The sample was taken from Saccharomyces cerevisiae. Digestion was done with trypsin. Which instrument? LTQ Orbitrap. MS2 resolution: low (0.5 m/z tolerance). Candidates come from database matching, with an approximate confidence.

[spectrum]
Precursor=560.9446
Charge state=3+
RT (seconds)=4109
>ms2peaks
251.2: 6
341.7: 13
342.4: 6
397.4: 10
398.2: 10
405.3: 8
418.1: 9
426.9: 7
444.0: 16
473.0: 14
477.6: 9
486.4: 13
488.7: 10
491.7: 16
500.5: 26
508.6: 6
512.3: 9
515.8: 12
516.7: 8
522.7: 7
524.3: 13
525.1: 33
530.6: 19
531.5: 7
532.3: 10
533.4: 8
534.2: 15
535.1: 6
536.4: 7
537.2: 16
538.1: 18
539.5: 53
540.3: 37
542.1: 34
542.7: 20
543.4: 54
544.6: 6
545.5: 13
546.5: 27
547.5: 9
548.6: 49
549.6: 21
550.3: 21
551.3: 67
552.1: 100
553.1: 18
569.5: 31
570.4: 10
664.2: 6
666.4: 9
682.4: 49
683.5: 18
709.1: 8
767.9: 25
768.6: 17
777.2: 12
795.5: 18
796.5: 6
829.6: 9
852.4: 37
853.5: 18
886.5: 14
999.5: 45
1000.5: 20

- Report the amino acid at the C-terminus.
  Lysine (K).

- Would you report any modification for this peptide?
  Yes, list oxidation on M3.

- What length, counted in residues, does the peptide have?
  14 residues long.

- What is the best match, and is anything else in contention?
  RTM[+15.9949]FNEGFLGDLHK [0.99]

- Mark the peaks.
  552.1 b4, 682.4 y6, 999.5 b8, 852.4 b7, 569.5 y5, 500.5 b8++, 767.9 b13++, 1000.5 b8 iso1, 853.5 b7 iso1, 553.1 b4 iso1, 683.5 y6 iso1, 795.5 b6, 444.0 y8++, 534.2 b4-H2O, 886.5 y8, 341.7 y6++, 524.3 a4, 397.4 y3, 570.4 y5 iso1, 666.4 b5, 512.3 y4, 829.6 y7, 405.3 b3, 426.9 b7++, 796.5 b6 iso1, 535.1 b4-H2O iso1, 508.6 y9++

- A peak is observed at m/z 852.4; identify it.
  That's b7 at m/z 852.4, in other words the first 7 residues (RTMFNEG), charge 1+.

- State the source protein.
  Glutamine--tRNA ligase (GLN4, P13188), residues 216 to 229.

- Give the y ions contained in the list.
  y3, y4, y5, y6, y7, y8 and y9.